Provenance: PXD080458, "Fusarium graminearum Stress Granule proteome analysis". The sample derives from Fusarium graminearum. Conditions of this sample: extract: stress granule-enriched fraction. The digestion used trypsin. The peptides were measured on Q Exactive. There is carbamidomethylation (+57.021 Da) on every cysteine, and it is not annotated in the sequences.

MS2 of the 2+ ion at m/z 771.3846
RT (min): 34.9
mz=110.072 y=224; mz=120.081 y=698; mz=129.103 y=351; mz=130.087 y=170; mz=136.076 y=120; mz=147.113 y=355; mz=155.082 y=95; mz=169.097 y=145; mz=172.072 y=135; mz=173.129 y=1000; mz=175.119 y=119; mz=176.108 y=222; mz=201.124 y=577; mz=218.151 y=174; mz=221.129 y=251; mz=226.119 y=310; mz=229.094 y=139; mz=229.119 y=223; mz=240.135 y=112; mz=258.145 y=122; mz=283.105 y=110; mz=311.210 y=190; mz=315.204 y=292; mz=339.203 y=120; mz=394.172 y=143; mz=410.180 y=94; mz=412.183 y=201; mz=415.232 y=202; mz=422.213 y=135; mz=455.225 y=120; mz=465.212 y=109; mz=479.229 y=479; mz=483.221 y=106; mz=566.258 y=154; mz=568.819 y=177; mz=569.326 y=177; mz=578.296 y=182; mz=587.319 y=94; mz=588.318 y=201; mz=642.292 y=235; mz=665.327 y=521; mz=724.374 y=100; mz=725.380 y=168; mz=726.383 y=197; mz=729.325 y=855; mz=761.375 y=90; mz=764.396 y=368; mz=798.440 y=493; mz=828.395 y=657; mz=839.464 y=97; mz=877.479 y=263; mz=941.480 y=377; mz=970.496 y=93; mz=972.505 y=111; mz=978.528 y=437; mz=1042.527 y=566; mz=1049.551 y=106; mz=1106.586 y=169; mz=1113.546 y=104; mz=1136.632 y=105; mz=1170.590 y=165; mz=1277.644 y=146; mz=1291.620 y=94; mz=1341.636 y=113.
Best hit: SLGNGATLVSYGGM[Oxidation]AK
Assignment confidence: 0.99
Theoretical neutral mass: 1540.7555 Da; Explained intensity: 59%; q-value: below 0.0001; From protein: enoyl-[acyl-carrier-protein] reductase (FUG_LOCUS613, A0A2H3G8Q0); Species: Gibberella zeae; Order not shown by the fragments: S1-L2, G5-A6, G13-M14
Annotated peaks: y1-H2O (129.103), y1-NH3 (130.087), immonium Y (136.076), y1 (147.113), internal-GN (172.072), a2 (173.129), b2 (201.124), y2 (218.151), internal-GNG (229.094), b3-H2O (240.135), b3 (258.145), b5-NH3 (412.183), y5-CH4SO (415.232), y4 (422.213), y5 (479.229), b6-NH3 (483.221), y6-CH4SO (578.296), y6 (642.292), y7-CH4SO (665.327), y7 (729.325), y8-CH4SO (764.396), y8 (828.395), y9-CH4SO (877.479), y9 (941.480), y10-CH4SO (978.528), y10 (1042.527), y12-CH4SO (1106.586), y12 (1170.590)